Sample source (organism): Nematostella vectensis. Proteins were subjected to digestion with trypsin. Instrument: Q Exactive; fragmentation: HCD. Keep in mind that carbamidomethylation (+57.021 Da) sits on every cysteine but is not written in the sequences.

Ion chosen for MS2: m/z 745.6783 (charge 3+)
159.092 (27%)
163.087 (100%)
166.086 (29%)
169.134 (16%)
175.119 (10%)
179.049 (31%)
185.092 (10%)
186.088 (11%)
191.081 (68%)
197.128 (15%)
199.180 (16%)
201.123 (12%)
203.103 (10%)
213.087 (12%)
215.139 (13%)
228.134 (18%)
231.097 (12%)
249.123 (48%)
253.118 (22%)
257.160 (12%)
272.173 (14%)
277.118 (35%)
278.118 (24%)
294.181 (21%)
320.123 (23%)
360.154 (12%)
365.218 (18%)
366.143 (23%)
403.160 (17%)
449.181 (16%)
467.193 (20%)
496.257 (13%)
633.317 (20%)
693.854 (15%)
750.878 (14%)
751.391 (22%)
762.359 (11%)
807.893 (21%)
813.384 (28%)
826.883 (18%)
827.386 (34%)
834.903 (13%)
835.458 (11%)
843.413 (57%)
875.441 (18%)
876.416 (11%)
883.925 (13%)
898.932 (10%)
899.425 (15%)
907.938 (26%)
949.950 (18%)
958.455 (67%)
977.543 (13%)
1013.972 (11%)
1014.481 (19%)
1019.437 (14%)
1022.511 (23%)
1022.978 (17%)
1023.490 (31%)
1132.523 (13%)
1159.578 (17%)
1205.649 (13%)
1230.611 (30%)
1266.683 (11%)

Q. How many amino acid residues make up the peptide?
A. Its length is 19 residues.

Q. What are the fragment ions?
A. 294.181 y2 +FK, 365.218 y3 +A, 496.257 y4 +M, 633.317 y5 +H, 762.359 y6 +E, 875.441 y7 +L, 1022.511 y8 +F, 1159.578 y9 +H, 1230.611 y10 +A, 693.854 y12++ +GV, 750.878 y13++ +N, 807.893 y14++ +N, 843.413 y15++ +A, 907.938 y16++ +E, 958.455 y17++ +T, 1022.978 y18++ +E, 191.081 b1 +[Carbamyl]-F, 320.123 b2 +E, 834.903 y15-NH3++, 898.932 y16-H2O++, 899.425 y16-NH3++, 949.950 y17-NH3++, 1013.972 y18-H2O++, 403.160 b3-H2O, 163.087 a1, 186.088 AN internal, 203.103 ET-CO internal, 213.087 ET-H2O internal, 228.134 GVA internal, 231.097 ET internal, 1014.481 y18-H2O++ isotope

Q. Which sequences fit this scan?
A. [Carbamyl]-FETEANNGVAHFLEHMAFK
Estimated confidence: 85%

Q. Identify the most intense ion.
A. The identity of the m/z 163.087 peak is a1: the first residue (F), charge 1+, minus CO.